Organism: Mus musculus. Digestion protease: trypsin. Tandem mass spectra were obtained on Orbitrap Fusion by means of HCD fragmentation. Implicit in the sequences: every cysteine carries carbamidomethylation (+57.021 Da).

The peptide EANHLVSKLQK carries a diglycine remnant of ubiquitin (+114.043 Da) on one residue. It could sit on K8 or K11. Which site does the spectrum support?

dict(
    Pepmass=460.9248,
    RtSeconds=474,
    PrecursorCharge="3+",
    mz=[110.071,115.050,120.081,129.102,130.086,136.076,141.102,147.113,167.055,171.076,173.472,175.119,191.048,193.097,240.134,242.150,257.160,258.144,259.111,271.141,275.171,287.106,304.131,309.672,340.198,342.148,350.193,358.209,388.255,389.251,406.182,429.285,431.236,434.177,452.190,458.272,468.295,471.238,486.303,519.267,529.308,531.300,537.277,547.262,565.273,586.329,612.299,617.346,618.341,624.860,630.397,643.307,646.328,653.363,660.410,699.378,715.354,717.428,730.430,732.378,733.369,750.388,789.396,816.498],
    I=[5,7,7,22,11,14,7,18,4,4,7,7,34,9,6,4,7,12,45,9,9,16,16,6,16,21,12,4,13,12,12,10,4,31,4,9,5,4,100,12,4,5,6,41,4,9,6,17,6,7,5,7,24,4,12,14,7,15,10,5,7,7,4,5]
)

There is a fit between y1 at 147.113, y2 at 275.171 and y3 at 388.255 and K8, and none between y1 at 147.113, y2 at 275.171 and y3 at 388.255 and K11. Site = K8; peptide = EANHLVSK(gg)LQK.

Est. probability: 0.99
Peaks accounted for: 147.113 y1; 275.171 y2; 388.255 y3; 630.397 y4; 717.428 y5; 816.498 y6; 452.190 b4; 565.273 b5; 129.102 y1-H2O; 130.086 y1-NH3; 257.160 y2-H2O; 258.144 y2-NH3; 434.177 b4-H2O; 547.262 b5-H2O; 646.328 b6-H2O; 733.369 b7-H2O; 537.277 a5; 110.071 immonium H